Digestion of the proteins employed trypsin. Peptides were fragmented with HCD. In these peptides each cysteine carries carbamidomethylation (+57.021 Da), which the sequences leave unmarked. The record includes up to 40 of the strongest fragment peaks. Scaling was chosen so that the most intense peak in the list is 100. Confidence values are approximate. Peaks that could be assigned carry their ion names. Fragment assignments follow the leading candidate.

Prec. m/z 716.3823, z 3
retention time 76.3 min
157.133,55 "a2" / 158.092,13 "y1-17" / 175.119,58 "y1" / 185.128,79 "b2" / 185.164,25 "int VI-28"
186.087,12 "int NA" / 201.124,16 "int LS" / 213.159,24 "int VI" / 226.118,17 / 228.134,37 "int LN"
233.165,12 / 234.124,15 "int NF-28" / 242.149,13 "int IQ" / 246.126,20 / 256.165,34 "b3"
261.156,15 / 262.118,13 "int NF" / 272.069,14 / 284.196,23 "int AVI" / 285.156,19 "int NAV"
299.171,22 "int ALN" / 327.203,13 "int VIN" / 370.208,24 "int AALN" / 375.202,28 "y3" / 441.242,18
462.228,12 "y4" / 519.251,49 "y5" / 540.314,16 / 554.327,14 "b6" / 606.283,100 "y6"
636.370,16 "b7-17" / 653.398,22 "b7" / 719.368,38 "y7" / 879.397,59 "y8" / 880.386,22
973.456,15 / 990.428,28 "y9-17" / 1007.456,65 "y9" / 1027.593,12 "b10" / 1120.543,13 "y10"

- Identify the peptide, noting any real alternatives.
  IAALNAVINFIQCLSGSAER
Certainty: very strong, 99%

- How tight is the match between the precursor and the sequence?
  Theoretical m/z = 716.3808, thus error = +2.1 ppm.